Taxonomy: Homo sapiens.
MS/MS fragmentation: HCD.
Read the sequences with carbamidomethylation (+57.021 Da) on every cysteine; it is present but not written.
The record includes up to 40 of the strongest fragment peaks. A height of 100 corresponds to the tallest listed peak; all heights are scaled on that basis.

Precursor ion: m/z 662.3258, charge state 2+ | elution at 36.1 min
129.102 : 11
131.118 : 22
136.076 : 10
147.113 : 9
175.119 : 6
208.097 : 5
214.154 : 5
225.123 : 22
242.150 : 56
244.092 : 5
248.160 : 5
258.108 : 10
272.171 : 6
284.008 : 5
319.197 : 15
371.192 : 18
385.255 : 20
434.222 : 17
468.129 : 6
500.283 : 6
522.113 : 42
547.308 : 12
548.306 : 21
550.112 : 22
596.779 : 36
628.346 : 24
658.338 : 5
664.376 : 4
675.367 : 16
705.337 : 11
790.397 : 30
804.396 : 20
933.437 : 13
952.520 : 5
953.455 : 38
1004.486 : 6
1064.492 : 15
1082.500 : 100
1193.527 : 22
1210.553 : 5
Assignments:
| m/z | ion |
|---|---|
| 129.102 | y1-H2O |
| 136.076 | immonium Y |
| 147.113 | y1 |
| 214.154 | a2 |
| 225.123 | b2-NH3 |
| 242.150 | b2 |
| 244.092 | internal-DQ |
| 248.160 | y2 |
| 258.108 | internal-QE |
| 319.197 | y3 |
| 371.192 | b3 |
| 434.222 | y4 |
| 547.308 | y5 |
| 596.779 | y10-H2O^2 |
| 658.338 | y6-NH3 |
| 675.367 | y6 |
| 790.397 | y7 |
| 953.455 | y8 |
| 1064.492 | y9-H2O |
| 1082.500 | y9 |
| 1193.527 | y10-NH3 |
| 1210.553 | y10 |
Assignment: IQEYDQLDATK 99%
Elemental formula: C57H90N14O22
Monoisotopic mass: 1322.6354 Da
Bond coverage: 10 of 10
Protein match: Tubulin epsilon chain (TUBE1, Q9UJT0)
Organism: Homo sapiens
Measured neutral mass: 1322.637 Da